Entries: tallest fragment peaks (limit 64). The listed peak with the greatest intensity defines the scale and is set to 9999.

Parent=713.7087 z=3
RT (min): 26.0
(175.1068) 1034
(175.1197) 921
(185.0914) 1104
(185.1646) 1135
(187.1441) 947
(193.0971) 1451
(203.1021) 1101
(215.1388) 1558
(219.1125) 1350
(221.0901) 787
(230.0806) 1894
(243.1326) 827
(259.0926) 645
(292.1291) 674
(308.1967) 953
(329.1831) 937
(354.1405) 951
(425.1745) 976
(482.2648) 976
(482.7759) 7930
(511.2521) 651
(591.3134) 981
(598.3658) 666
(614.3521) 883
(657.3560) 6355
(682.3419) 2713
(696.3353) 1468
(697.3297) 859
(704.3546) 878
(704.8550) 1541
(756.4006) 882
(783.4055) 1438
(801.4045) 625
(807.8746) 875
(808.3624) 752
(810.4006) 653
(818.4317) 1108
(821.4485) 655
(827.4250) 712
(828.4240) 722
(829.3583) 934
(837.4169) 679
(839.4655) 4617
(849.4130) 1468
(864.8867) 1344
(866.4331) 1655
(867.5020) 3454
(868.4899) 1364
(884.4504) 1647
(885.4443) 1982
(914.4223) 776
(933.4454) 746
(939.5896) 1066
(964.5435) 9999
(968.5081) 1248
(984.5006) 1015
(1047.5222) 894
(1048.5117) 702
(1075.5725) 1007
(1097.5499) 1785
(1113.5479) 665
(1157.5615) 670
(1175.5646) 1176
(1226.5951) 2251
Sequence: ELDKNNIGYQPPIPADQVK, very likely, 90%
PTMs: none
Formula: C95H151N25O31
Monoisotopic mass: 2138.1008 Da
Neutral mass: 2138.104 Da
Residues the ladder does not order: E1-L2, D3-I7, P12-I13, P14-K19
Fragment assignments:
mz,ion
193.0971,int GY-CO
215.1388,a2
221.0901,int GY
243.1326,b2
292.1291,int YQ
308.1967,int PPI
329.1831,y6++
482.7759,y9++
511.2521,int PADQV
591.3134,int PPIPAD
657.3560,y6
696.3353,b6-H2O
810.4006,b7-NH3
818.4317,y15-H2O++
827.4250,b7
828.4240,b7 iso1
866.4331,b8-H2O
867.5020,y8
884.4504,b8
964.5435,y9
1047.5222,b9
1075.5725,y10-NH3
1157.5615,b10-H2O
1175.5646,b10

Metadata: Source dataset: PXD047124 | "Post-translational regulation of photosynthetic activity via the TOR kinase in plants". The sample analysed here came from Nicotiana benthamiana. Sample conditions: material: leaf. enzyme=trypsin. These are HCD spectra acquired on Q Exactive.